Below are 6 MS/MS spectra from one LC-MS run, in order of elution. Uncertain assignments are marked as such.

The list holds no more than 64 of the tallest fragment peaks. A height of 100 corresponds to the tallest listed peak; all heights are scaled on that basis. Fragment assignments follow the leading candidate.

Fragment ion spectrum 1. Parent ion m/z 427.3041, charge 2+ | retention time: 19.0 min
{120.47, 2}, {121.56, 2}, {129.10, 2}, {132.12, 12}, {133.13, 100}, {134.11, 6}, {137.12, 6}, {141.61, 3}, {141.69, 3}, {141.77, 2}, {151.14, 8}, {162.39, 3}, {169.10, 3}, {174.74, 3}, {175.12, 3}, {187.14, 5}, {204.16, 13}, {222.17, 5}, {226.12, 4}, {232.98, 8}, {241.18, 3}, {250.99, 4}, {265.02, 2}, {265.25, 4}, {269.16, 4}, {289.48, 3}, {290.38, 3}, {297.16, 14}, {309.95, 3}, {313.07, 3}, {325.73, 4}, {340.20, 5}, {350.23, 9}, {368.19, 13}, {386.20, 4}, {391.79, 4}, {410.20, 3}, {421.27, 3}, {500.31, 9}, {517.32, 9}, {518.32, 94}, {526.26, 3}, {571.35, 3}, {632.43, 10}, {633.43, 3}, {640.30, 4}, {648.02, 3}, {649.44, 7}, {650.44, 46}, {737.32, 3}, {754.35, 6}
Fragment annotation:
| m/z | ion |
|---|---|
| 151.14 | y1+ |
| 222.17 | y2+ |
| 350.23 | y4+ |
| 421.27 | y5+ |
| 518.32 | y6+ |
| 650.44 | y7+ |
| 325.73 | y7++ |
| 391.79 | y8++ |
| 204.16 | b2+ |
| 632.43 | b7+ |
| 133.13 | y1-H2O+ |
| 134.11 | y1-NH3+ |
| 187.14 | b2-NH3+ |
| 169.10 | PA internal |
| 226.12 | PAG internal |
| 265.25 | K[Label:2H(4)]K[Label:2H(4)] internal |
| 297.16 | PAGA internal |
| 368.19 | PAGAA internal |
Peptide: AK[Label:2H(4)]K[Label:2H(4)]PAGAAK[Label:2H(4)]
Chance of being right: 0.99
Explained intensity: 72%

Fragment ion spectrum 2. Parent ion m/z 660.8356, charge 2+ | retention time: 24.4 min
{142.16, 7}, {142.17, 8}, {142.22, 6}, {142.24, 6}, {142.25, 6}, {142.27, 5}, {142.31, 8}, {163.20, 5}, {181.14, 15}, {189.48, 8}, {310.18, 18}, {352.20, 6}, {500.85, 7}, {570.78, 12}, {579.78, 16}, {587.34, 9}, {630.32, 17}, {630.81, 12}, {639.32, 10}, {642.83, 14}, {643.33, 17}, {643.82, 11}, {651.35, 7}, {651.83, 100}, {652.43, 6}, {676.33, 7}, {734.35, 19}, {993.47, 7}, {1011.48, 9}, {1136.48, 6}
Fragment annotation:
| m/z | ion |
|---|---|
| 181.14 | y1+ |
| 310.18 | y2+ |
| 587.34 | y4+ |
| 579.78 | y9++ |
| 734.35 | b6+ |
| 1011.48 | b8+ |
| 570.78 | b9++ |
| 993.47 | b8-H2O+ |
| 651.83 | prec-H2O++ |
Peptide: R[Label:13C(6)]TEEPDR[Label:13C(6)]DER[Label:13C(6)]
Chance of being right: 0.45
Other contenders: another sequence or form 0.55

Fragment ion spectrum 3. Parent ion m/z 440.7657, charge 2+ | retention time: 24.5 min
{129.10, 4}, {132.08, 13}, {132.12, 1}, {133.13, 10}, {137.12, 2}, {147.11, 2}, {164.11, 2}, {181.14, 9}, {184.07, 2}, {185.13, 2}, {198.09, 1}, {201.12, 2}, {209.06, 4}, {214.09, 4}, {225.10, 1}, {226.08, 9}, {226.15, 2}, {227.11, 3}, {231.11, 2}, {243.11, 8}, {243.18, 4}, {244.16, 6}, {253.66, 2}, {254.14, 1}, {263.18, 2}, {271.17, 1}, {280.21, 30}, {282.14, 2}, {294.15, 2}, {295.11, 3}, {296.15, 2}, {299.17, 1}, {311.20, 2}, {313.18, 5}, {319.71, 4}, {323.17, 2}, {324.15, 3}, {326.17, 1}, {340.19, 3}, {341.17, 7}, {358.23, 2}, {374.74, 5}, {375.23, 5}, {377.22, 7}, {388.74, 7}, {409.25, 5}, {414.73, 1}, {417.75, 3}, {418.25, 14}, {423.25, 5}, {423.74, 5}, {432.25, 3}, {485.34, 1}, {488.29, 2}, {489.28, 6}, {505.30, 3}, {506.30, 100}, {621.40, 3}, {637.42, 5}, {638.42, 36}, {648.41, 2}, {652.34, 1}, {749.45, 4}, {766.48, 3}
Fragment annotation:
| m/z | ion |
|---|---|
| 181.14 | y1+ |
| 280.21 | y2+ |
| 409.25 | y3+ |
| 506.30 | y4+ |
| 253.66 | y4++ |
| 638.42 | y5+ |
| 319.71 | y5++ |
| 766.48 | y6+ |
| 243.11 | b2+ |
| 375.23 | b3+ |
| 164.11 | y1-NH3+ |
| 263.18 | y2-NH3+ |
| 488.29 | y4-H2O+ |
| 489.28 | y4-NH3+ |
| 621.40 | y5-NH3+ |
| 311.20 | y5-NH3++ |
| 749.45 | y6-NH3+ |
| 374.74 | y6-H2O++ |
| 225.10 | b2-H2O+ |
| 226.08 | b2-NH3+ |
| 432.25 | prec-NH3++ |
| 326.17 | PEV internal |
Peptide: NQK[Label:2H(4)]PEVR[Label:13C(6)]
Chance of being right: 0.99
Explained intensity: 61%

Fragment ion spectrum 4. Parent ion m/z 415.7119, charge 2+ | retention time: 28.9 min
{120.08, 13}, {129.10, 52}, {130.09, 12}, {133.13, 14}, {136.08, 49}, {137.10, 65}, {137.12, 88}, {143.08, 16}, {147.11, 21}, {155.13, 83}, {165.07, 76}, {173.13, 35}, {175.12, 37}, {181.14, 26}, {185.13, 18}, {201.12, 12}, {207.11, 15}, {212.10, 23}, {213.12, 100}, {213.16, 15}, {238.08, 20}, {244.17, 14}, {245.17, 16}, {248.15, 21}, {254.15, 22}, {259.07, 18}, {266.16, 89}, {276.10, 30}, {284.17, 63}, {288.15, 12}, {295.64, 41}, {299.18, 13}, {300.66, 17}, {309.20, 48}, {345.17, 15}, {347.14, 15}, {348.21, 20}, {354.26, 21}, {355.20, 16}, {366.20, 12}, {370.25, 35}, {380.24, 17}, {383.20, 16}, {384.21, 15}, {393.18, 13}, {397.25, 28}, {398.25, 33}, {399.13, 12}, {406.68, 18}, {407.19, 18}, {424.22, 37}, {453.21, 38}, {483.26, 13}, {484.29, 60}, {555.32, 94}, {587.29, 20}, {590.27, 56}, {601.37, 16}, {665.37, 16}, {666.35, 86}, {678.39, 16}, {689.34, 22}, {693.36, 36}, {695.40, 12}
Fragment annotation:
| m/z | ion |
|---|---|
| 155.13 | y1+ |
| 284.17 | y2+ |
| 397.25 | y3+ |
| 484.29 | y4+ |
| 555.32 | y5+ |
| 276.10 | b2+ |
| 347.14 | b3+ |
| 137.12 | y1-H2O+ |
| 266.16 | y2-H2O+ |
| 665.37 | y6-H2O+ |
| 666.35 | y6-NH3+ |
| 212.10 | b2-CH4SO+ |
| 259.07 | b2-NH3+ |
| 483.26 | b5-CH4SO+ |
Peptide: M[Oxidation]QASIEK[Label:13C(6)15N(2)]
Chance of being right: 0.99
Explained intensity: 35%

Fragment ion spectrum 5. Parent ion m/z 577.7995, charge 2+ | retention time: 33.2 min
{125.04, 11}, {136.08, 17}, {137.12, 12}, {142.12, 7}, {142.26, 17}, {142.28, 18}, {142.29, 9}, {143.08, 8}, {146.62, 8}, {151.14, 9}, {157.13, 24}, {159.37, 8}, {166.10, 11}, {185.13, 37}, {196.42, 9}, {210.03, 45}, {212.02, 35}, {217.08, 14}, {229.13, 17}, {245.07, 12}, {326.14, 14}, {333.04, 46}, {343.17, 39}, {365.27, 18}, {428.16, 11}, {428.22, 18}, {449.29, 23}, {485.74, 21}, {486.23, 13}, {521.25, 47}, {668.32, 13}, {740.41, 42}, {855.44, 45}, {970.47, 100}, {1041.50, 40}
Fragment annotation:
| m/z | ion |
|---|---|
| 449.29 | y3+ |
| 740.41 | y5+ |
| 855.44 | y6+ |
| 428.22 | y6++ |
| 1041.50 | y8+ |
| 521.25 | y8++ |
| 185.13 | b2+ |
| 970.47 | b8+ |
| 485.74 | b8++ |
| 157.13 | a2+ |
| 136.08 | Y immonium |
Peptide: LADDYQQK[Label:13C(6)15N(2)]R[Label:13C(6)15N(4)]
Chance of being right: 0.99
Explained intensity: 51%

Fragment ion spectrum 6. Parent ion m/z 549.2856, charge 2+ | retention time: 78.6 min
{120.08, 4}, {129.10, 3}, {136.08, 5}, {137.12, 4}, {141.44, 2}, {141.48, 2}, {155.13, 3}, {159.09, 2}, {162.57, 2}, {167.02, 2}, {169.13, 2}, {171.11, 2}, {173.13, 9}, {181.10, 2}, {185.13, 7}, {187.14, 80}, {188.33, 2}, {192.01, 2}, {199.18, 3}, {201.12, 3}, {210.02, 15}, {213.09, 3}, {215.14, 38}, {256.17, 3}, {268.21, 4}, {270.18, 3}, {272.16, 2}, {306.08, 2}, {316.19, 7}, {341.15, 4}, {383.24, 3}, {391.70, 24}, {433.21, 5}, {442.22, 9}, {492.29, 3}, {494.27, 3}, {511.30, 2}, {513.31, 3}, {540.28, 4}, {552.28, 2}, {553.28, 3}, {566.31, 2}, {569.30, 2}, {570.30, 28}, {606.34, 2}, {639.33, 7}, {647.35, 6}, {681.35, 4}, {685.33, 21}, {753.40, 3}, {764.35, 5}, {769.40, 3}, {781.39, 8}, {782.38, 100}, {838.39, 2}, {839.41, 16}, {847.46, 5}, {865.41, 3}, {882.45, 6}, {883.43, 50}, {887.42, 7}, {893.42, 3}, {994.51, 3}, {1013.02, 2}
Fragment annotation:
| m/z | ion |
|---|---|
| 185.13 | y1+ |
| 256.17 | y2+ |
| 570.30 | y4+ |
| 685.33 | y5+ |
| 782.38 | y6+ |
| 391.70 | y6++ |
| 883.43 | y7+ |
| 442.22 | y7++ |
| 215.14 | b2+ |
| 316.19 | b3+ |
| 553.28 | y4-NH3+ |
| 865.41 | y7-H2O+ |
| 433.21 | y7-H2O++ |
| 187.14 | a2+ |
| 540.28 | prec-H2O++ |
| 213.09 | PD internal |
| 341.15 | PDQ internal |
| 159.09 | W immonium |
Peptide: TLTPDQWAR[Label:13C(6)15N(4)]
Chance of being right: 0.99
Explained intensity: 68%

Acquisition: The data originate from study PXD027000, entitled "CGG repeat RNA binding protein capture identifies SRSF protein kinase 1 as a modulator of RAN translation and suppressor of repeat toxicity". Sample: Homo sapiens. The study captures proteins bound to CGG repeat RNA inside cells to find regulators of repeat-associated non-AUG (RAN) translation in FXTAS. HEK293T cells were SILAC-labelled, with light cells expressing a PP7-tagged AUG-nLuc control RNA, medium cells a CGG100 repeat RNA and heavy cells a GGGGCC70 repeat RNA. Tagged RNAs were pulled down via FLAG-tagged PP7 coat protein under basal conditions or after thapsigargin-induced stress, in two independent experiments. The sample: strain: HEK293T; material: cells; extract: FLAG pull-down of PP7-tagged RNA. The proteins were cleaved with trypsin. Fragmentation was carried out by HCD, with Orbitrap Fusion as the instrument.